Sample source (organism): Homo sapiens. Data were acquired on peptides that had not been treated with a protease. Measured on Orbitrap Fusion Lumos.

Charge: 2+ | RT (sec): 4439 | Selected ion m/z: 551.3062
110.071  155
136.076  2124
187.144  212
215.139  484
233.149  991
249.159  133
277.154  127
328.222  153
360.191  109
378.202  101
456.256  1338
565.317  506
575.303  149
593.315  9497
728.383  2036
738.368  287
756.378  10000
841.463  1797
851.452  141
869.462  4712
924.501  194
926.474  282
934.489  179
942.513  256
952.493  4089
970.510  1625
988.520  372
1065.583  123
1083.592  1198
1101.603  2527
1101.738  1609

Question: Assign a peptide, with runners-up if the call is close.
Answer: RALDHYLTL (prob. 99%)

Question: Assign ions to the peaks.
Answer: H immonium at 110.071; Y immonium at 136.076; y2-H2O+ at 215.139; y2+ at 233.149; internal-YL-CO at 249.159; internal-YL at 277.154; y3-H2O+ at 328.222; internal-YLT-H2O at 360.191; internal-YLT at 378.202; b4+ at 456.256; a5+ at 565.317; b5-H2O+ at 575.303; b5+ at 593.315; a6+ at 728.383; b6-H2O+ at 738.368; b6+ at 756.378; a7+ at 841.463; b7-H2O+ at 851.452; b7+ at 869.462; a8+ at 942.513; b8-H2O+ at 952.493; b8+ at 970.510; p+ at 1101.603